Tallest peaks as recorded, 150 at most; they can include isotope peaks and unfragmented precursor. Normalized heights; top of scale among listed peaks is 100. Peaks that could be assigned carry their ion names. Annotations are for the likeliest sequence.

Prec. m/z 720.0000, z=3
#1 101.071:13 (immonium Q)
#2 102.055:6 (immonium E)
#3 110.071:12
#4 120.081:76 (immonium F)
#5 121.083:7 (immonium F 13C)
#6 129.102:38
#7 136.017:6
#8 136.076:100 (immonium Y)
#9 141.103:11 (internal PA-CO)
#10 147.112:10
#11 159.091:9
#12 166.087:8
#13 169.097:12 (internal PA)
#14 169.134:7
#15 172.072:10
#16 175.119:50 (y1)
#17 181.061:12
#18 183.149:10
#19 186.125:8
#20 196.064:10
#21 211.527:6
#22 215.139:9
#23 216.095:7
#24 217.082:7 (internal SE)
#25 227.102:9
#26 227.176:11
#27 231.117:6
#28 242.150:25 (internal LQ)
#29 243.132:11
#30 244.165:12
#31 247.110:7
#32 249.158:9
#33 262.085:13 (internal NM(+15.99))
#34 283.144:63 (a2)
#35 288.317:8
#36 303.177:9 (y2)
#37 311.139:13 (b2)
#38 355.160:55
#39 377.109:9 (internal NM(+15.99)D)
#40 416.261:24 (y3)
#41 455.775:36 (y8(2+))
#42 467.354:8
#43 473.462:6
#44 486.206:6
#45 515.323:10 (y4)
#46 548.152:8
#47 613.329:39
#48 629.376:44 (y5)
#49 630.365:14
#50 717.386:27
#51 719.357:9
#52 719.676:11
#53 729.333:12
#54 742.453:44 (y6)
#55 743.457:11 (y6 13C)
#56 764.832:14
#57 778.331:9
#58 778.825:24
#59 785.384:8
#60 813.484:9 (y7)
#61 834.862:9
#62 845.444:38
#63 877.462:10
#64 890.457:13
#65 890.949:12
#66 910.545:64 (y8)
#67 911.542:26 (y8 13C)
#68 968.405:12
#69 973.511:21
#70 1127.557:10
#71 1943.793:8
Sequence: YFSSENM(+15.99)DGSNPALNVLQR, 99%
PTMs: oxidation on M7
Theoretical neutral mass: 2156.9797 Da
Error: -0.7 ppm
Protein match: E3 ubiquitin-protein ligase TRIP12 (Trip12, G5E870)
Position in protein: 1137-1155
Species: Mus musculus
Measured neutral mass: 2156.978 Da
Order not shown by the fragments: Y1-F2, S3-N11

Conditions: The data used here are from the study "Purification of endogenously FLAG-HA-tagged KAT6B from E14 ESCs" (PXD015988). The sample was obtained from Mus musculus. Experimental condition: strain: E14 embryonic stem cells; material: nuclear extract; genotype: endogenous N-terminal FLAG-HA-tagged Kat6b; treatment: FLAG affinity purification, bait KAT6B; extract: anti-FLAG pull-down eluate, in-gel trypsin digest. Digestion protease: trypsin. Fragmentation: HCD; instrument: Orbitrap Fusion Lumos.